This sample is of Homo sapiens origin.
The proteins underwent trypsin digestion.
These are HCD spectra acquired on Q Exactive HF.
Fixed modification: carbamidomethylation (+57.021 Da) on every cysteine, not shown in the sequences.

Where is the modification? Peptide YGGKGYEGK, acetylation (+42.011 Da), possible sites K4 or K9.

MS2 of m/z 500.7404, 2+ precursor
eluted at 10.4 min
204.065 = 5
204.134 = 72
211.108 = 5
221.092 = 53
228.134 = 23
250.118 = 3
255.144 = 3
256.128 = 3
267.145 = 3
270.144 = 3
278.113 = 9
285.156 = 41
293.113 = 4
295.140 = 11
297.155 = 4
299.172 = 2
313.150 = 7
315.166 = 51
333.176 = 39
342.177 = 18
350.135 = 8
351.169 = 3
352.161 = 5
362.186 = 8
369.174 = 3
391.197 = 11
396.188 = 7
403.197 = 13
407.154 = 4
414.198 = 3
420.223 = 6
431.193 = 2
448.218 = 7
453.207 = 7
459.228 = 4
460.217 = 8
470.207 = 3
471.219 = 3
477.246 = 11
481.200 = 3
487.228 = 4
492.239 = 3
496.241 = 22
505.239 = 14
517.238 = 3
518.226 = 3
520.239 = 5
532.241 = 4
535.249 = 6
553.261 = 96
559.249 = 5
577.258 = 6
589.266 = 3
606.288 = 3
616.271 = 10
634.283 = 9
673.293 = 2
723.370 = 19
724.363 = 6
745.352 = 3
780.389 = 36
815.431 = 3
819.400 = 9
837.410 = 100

The assignment to K4 agrees with y2 at 204.134, y3 at 333.176 and y5 at 553.261, while the assignment to K9 does not. Site assignment: K4 (YGGK[+42.0106]GYEGK).

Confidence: 0.99
What each peak is:
- y2, 204.134
- y3, 333.176
- y4, 496.241
- y5, 553.261
- y6, 723.370
- y6^2, 362.186
- y7, 780.389
- y8, 837.410
- b2, 221.092
- b3, 278.113
- b4, 448.218
- b5, 505.239
- y3-H2O, 315.166
- y5-H2O, 535.249
- y8-H2O, 819.400
- b4-NH3, 431.193
- b5-H2O, 487.228
- a3, 250.118
- a4, 420.223
- a5, 477.246
- internal-GK[+42.0106], 228.134
- internal-GGK[+42.0106], 285.156
- internal-YE, 293.113
- internal-GGK[+42.0106]G, 342.177
- internal-GYE, 350.135
- internal-K[+42.0106]GY, 391.197
- internal-GYEG, 407.154
- internal-K[+42.0106]GYE, 520.239